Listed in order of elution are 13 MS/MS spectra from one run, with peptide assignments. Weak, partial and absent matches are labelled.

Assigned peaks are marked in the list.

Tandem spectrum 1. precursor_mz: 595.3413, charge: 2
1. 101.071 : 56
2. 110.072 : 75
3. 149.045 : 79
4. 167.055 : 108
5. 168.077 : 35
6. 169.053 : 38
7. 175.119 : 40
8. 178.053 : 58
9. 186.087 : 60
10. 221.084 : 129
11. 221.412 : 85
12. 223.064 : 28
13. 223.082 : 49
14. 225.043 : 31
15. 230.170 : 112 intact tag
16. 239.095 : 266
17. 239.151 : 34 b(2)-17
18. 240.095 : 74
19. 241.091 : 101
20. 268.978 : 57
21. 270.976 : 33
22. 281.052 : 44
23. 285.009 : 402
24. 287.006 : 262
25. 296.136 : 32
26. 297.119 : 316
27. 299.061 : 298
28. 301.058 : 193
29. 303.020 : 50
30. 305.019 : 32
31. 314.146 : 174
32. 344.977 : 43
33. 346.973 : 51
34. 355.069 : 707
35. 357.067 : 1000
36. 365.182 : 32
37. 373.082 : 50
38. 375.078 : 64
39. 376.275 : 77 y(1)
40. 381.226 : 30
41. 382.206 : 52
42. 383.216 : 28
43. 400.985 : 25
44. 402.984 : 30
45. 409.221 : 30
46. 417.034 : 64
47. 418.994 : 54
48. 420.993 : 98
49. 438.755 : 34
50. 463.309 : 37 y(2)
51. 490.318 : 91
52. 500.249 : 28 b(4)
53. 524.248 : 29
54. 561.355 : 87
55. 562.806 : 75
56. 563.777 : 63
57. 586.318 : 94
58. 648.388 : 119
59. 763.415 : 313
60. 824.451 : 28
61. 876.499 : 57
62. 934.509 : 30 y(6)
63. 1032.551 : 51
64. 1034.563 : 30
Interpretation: VRDENISK(+229.16)
Estimated confidence: 0.70
Measured neutral mass: 1188.668 Da

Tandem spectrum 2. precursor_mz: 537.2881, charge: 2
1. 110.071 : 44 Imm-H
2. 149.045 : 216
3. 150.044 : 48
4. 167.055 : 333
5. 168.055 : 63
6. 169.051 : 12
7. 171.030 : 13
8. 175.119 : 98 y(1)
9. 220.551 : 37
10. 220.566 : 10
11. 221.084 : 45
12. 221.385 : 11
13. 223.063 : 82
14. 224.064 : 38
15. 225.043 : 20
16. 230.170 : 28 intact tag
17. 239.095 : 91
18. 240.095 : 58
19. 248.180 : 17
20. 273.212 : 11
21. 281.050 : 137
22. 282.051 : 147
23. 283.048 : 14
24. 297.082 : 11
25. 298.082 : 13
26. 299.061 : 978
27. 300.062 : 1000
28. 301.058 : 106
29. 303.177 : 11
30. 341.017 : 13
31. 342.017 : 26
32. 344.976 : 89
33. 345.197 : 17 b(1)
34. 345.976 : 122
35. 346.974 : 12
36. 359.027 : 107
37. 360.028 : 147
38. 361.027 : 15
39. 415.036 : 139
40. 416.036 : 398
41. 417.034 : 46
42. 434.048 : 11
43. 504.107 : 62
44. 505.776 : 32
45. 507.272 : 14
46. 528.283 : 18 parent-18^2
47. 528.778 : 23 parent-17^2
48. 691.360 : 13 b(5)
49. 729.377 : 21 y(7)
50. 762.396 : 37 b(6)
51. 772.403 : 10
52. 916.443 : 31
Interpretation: (+229.16)-DAFGAAHR
Estimated confidence: 0.40
Measured neutral mass: 1072.562 Da

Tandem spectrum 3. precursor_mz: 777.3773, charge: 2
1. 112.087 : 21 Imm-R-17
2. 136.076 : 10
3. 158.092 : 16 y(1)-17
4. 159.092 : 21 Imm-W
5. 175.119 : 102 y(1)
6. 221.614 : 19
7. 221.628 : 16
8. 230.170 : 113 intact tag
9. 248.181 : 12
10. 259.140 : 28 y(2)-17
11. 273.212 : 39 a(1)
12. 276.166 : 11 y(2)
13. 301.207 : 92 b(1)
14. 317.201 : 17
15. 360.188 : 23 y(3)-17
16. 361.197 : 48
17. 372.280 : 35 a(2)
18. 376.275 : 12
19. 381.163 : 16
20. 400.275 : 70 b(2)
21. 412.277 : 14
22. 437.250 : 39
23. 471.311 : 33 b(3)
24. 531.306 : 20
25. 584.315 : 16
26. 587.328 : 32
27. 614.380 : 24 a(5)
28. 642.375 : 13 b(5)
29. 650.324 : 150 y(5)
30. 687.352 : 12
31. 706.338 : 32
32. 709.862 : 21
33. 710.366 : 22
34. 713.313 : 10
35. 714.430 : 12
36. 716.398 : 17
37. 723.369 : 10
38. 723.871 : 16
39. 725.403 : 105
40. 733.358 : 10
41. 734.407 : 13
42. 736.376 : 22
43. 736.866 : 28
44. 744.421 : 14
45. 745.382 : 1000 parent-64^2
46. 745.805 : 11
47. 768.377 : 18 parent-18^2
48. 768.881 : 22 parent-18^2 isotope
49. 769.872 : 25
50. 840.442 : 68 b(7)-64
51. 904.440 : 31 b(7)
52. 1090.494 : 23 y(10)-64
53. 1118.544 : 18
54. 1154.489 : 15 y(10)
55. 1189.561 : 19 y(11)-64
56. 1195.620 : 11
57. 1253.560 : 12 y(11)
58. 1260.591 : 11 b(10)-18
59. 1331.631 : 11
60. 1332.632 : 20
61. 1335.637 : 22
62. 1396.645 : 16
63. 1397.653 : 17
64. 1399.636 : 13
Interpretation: (+229.16)-AVAGNM(+15.99)DSWTTR
Estimated confidence: 0.90
Backbone bonds with an ion: 7 of 11; Measured neutral mass: 1552.740 Da

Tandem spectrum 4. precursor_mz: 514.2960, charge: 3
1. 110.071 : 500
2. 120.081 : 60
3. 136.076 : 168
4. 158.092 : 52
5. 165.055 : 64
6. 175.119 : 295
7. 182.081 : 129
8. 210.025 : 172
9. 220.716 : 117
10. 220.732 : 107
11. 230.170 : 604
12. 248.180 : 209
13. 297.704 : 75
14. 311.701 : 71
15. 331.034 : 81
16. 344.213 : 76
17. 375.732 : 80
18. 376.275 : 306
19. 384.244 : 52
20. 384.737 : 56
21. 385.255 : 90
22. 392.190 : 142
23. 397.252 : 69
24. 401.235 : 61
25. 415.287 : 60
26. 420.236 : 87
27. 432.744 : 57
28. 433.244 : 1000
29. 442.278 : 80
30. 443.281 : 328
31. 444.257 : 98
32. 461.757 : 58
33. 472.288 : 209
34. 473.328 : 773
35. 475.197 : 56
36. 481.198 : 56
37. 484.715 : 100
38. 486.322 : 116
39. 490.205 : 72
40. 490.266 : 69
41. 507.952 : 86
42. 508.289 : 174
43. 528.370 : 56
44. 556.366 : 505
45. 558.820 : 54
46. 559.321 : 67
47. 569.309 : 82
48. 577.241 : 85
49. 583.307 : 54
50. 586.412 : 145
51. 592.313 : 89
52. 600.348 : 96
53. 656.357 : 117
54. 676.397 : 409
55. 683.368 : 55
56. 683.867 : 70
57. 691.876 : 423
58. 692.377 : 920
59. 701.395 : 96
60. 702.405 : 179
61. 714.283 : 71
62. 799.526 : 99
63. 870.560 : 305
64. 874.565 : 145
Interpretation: unassigned
Measured neutral mass: 1539.866 Da

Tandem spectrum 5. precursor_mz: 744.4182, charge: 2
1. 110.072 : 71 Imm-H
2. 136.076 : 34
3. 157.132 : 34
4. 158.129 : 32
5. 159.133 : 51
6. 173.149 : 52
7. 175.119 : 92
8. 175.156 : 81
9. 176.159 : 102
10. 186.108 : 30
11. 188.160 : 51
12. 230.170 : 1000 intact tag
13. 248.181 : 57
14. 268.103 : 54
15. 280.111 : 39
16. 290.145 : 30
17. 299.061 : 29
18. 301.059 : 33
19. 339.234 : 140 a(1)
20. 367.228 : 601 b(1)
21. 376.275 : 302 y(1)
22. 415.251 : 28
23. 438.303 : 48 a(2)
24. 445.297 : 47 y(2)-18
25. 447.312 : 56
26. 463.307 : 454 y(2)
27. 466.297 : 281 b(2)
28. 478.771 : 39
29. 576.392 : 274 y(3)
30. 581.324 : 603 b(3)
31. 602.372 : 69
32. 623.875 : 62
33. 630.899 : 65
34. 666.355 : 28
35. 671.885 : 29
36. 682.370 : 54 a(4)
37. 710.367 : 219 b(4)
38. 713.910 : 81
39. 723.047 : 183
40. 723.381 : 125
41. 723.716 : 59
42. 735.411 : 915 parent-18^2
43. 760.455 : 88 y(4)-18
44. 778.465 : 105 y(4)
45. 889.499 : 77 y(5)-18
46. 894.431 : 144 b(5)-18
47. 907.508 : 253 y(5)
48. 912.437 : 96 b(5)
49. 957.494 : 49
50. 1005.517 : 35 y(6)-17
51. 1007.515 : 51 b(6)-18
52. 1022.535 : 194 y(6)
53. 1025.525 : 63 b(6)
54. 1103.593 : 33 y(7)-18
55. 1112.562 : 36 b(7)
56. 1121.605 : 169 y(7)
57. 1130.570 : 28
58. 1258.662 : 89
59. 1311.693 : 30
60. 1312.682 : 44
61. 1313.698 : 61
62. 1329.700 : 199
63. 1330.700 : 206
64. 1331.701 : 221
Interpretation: (+229.16)-HVDEW(+15.99)ISK(+229.16)
Estimated confidence: 0.90
Backbone bonds with an ion: 7 of 7; Protein match: Glycine betaine/L-proline ABC transporter substrate-binding protein ProX (proX, A0A6P1ZF96); Location: 319-326; Measured neutral mass: 1486.822 Da

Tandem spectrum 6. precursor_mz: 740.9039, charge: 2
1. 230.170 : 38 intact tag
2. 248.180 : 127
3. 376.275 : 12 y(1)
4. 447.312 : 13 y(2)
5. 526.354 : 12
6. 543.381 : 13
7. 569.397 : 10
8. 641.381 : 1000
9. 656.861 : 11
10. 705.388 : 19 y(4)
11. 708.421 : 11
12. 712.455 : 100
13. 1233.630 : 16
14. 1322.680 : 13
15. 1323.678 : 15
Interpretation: (+229.16)-APSFGSEEAK(+229.16)
Estimated confidence: 0.75
Measured neutral mass: 1479.793 Da

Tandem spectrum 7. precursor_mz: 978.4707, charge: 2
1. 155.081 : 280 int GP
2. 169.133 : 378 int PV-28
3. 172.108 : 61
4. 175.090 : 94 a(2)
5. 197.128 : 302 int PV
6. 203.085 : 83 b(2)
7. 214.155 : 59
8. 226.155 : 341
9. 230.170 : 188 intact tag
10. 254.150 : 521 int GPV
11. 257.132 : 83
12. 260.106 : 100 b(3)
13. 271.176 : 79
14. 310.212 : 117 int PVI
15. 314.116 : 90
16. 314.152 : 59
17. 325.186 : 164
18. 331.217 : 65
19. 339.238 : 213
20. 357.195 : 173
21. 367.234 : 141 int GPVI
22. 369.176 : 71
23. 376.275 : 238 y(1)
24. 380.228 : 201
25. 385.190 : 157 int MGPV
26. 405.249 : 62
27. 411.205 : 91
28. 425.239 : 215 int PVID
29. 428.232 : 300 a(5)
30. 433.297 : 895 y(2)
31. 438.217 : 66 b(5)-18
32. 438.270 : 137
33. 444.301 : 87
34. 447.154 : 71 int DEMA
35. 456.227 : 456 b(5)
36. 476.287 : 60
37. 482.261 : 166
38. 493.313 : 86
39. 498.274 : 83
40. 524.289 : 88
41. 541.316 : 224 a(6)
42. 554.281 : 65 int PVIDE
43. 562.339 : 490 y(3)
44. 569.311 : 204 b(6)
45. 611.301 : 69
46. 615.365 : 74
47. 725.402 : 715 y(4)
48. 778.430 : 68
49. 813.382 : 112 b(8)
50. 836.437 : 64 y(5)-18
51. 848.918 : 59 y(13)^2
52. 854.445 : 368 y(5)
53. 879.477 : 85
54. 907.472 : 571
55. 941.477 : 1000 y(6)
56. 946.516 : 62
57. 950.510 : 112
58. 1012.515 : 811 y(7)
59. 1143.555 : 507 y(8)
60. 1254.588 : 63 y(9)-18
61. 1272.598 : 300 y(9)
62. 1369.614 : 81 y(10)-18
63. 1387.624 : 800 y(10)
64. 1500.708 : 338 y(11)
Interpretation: AMGPVIDEMASEYEGK(+229.16)
Estimated confidence: 0.99
Backbone bonds with an ion: 13 of 15; Protein match: Thioredoxin (trxA, A0A6P1ZII2); Location: 35-50; Measured neutral mass: 1954.927 Da

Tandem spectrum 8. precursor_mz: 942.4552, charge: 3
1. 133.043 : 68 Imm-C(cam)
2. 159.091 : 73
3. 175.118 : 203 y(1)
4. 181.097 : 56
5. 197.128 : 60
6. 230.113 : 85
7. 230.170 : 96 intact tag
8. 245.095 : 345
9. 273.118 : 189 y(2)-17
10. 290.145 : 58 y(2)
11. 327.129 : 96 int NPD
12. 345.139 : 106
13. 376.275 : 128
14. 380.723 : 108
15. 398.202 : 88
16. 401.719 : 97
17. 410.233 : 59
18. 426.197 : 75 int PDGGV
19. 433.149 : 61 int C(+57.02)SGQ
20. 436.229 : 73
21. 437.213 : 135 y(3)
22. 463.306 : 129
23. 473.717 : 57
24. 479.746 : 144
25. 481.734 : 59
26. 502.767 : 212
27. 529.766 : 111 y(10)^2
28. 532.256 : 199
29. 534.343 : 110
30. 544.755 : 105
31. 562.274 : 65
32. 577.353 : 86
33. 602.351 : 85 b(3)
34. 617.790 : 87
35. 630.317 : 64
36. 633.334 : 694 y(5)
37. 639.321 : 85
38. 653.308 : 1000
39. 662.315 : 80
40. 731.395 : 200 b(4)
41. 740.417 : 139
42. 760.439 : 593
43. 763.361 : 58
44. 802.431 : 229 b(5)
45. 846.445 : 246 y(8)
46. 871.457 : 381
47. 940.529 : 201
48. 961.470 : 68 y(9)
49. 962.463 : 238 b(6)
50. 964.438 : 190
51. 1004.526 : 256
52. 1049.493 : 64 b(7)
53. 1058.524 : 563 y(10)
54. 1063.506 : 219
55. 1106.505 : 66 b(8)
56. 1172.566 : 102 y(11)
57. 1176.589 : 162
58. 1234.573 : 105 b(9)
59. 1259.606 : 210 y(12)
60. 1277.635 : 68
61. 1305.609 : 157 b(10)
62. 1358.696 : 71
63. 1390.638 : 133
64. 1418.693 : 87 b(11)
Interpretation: (+229.16)-VC(+57.02)IEAC(+57.02)SGQAIM(+15.99)SNPDGGVPVFDR at M+1
Estimated confidence: 0.90
Backbone bonds with an ion: 18 of 23; Measured neutral mass: 2824.344 Da (M+1 peak)

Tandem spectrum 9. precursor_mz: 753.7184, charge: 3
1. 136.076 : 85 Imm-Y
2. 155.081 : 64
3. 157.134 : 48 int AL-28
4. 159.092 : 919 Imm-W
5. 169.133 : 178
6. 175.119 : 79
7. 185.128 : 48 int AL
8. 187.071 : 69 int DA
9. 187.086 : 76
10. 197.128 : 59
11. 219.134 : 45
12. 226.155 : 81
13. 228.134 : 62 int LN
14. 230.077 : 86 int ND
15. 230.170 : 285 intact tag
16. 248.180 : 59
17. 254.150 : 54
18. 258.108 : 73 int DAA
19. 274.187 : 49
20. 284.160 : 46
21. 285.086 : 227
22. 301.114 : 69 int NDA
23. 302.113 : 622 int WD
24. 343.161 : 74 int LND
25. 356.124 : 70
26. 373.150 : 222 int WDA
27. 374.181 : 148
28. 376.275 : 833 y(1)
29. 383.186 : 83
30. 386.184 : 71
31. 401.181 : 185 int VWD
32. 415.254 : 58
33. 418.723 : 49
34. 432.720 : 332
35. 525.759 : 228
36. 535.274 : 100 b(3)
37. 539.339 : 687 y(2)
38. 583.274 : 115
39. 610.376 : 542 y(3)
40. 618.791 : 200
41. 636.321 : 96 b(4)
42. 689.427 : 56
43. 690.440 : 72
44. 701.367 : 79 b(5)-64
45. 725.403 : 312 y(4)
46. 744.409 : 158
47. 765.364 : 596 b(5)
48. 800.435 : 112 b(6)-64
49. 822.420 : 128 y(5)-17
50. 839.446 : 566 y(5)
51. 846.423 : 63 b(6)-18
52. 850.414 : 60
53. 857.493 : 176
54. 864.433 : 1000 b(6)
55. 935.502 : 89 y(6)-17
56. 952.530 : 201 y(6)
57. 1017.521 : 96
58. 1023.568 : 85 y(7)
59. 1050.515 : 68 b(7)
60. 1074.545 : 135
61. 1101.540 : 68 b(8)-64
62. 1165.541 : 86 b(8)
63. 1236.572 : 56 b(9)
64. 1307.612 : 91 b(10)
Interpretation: (+229.16)-M(+15.99)SATEVWDAALNDAYK(+229.16)
Estimated confidence: 0.99
Backbone bonds with an ion: 13 of 15; Measured neutral mass: 2258.133 Da

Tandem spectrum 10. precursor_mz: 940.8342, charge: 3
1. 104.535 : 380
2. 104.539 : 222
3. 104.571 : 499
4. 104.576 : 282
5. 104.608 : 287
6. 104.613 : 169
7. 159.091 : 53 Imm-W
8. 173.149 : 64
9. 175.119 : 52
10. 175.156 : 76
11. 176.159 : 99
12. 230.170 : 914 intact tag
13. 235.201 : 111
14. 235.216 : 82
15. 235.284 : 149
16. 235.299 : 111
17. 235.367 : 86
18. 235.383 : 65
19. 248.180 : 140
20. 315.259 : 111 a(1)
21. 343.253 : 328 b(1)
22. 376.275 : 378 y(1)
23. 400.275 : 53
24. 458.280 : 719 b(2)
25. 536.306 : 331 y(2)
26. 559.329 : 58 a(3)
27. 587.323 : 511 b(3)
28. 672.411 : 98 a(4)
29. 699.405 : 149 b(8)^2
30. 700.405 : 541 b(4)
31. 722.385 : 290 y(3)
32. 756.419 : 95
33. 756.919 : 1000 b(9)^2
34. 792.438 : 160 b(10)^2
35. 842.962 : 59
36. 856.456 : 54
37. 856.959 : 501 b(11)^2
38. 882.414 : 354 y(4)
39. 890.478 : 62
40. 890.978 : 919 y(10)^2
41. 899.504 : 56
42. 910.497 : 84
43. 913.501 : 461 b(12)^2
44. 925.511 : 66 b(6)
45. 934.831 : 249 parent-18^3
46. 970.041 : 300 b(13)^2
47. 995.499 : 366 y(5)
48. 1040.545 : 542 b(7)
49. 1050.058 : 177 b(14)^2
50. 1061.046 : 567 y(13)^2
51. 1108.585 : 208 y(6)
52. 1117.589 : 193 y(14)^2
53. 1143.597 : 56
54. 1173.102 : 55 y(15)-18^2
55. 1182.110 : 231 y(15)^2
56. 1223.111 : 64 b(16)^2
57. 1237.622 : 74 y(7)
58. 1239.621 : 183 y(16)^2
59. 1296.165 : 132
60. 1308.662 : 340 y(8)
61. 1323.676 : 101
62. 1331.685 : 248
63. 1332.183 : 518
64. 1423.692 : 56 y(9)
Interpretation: (+229.16)-LN(+0.98)ELPQDK(+229.16)DAEILC(+57.02)WC(+57.02)K(+229.16)
Estimated confidence: 0.99
Backbone bonds with an ion: 15 of 16; Measured neutral mass: 2819.481 Da

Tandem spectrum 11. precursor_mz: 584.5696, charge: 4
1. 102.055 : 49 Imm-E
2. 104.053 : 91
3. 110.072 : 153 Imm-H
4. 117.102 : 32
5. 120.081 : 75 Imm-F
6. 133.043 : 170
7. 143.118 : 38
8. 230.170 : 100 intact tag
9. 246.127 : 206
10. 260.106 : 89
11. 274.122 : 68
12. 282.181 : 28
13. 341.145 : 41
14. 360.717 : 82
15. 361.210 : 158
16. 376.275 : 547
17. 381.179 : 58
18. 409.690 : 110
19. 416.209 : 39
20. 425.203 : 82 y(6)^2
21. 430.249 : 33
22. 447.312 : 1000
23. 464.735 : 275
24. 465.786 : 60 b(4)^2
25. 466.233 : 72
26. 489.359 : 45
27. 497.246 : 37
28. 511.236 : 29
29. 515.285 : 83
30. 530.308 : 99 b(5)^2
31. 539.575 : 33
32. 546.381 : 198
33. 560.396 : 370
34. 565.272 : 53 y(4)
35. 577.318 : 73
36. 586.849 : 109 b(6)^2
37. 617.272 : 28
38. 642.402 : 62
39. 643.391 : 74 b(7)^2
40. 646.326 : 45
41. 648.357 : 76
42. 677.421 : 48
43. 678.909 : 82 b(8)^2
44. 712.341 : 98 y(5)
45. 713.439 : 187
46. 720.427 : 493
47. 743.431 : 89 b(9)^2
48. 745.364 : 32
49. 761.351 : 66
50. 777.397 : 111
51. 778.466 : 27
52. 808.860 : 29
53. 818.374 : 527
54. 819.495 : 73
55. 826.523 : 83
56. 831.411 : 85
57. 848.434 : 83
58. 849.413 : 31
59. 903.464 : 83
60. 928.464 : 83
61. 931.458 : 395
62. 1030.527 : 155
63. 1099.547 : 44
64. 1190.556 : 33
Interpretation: (+229.16)-DK(+229.16)LDEIIAEHFENFR at M+1
Estimated confidence: 0.90
Backbone bonds with an ion: 8 of 14; Protein match: Protein translocase subunit SecD (secD, A0A6P1ZJF9); Location: 110-124; Measured neutral mass: 2334.249 Da (M+1 peak)

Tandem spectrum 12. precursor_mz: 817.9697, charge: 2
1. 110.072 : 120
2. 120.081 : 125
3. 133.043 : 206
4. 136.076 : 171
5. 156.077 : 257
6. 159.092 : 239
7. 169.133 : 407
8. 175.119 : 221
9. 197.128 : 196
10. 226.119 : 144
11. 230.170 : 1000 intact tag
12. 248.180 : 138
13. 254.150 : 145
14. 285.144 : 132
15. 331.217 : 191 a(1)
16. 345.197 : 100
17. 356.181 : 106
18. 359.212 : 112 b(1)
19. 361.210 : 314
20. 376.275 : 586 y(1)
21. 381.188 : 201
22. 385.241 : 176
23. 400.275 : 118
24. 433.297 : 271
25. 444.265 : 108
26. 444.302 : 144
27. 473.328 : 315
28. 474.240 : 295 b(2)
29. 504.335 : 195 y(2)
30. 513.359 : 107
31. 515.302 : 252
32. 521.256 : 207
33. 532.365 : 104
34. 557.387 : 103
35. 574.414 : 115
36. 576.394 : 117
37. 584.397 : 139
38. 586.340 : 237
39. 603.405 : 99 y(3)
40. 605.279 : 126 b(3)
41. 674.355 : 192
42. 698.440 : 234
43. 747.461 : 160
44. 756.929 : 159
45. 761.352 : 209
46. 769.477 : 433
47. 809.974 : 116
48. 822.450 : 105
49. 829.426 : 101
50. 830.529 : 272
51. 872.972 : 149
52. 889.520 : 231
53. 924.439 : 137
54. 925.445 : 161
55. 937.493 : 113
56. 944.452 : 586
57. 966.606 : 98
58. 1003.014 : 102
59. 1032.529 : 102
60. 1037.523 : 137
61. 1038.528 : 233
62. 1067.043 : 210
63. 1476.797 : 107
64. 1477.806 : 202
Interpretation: (+229.16)-EDMIAELVQK(+229.16) at M+1
Estimated confidence: 0.70
Measured neutral mass: 1633.925 Da (M+1 peak)

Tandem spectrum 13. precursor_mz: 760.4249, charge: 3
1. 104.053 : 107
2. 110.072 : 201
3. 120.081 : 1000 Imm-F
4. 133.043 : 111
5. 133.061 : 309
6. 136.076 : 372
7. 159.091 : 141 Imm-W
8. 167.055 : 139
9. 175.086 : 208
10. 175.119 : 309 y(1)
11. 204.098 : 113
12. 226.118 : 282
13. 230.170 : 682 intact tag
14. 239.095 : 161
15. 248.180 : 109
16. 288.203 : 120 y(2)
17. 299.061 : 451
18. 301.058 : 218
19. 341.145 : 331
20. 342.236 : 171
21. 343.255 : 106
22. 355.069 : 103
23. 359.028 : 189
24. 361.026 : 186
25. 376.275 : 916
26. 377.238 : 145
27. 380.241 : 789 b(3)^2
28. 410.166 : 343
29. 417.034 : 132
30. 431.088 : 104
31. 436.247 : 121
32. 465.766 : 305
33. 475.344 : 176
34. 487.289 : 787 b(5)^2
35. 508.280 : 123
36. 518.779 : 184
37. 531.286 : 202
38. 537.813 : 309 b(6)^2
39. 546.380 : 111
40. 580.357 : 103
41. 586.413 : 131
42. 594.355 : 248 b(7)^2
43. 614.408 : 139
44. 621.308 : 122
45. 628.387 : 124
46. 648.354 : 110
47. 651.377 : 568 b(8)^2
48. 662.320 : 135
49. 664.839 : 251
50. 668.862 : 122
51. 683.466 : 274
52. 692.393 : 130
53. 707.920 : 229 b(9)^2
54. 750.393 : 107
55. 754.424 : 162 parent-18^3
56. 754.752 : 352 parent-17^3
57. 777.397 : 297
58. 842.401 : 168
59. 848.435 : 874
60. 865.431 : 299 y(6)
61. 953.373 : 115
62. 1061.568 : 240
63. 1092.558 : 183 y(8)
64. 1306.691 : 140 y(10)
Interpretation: (+229.16)-K(+229.16)GDVDTLNIFNNW(+15.99)IR
Estimated confidence: 0.70
Measured neutral mass: 2278.253 Da

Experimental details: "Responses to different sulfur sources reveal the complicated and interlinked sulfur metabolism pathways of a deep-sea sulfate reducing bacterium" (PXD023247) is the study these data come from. Taxonomy: Oceanidesulfovibrio marinus. A sulfate-reducing bacterium isolated from deep-sea cold seep sediment was grown in sulfate-reducing medium with different added sulfur sources (sulfate, thiosulfate, sulfite, sulfide) or incubated in situ at a cold seep versus the laboratory, and its proteome was compared by TMT-labelled quantitative proteomics. The runs are high-pH reverse-phase fractions of a pooled TMT-labelled peptide mixture. Conditions of this sample: run type: fraction series; strain: CS1; material: cells. Proteolysis was carried out with trypsin. Spectra were acquired by HCD fragmentation; the instrument was Q Exactive Plus.